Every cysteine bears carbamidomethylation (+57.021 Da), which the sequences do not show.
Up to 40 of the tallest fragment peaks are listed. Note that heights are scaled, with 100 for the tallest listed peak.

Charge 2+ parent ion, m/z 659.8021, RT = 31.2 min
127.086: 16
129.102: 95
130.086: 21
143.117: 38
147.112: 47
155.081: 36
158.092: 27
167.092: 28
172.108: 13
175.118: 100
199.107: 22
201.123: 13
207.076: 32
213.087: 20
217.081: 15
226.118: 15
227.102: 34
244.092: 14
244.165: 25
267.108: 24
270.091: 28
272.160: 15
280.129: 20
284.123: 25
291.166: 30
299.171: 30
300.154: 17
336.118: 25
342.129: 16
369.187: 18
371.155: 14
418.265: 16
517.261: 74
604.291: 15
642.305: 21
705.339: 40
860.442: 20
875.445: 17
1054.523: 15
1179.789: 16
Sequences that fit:
- [Delta:H(2)C(2)]-QCEGITSPEGSK, probability 0.85
Monoisotopic mass: 1317.5871 Da; Mass error: +1.9 ppm; Explained intensity: 42%; Cleavages seen: 7 of 11; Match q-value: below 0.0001; Organism: Homo sapiens
Fragment assignments:
mz,ion
127.086,a1
129.102,y1-H2O
130.086,y1-NH3
147.112,y1
155.081,b1
272.160,internal GIT
284.123,internal PEG
291.166,y3
300.154,internal EGI
371.155,internal SPEG
517.261,y5
604.291,y6
705.339,y7
875.445,y9

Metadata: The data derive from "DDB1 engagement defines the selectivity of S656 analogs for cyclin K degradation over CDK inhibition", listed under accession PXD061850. Species: Homo sapiens. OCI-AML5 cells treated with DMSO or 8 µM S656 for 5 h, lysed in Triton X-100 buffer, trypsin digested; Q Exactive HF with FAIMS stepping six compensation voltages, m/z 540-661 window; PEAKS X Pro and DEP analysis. Experimental condition: strain: OCI-AML5; material: cells. Enzyme: trypsin. The measurements used Q Exactive HF as the mass spectrometer and HCD for fragmentation.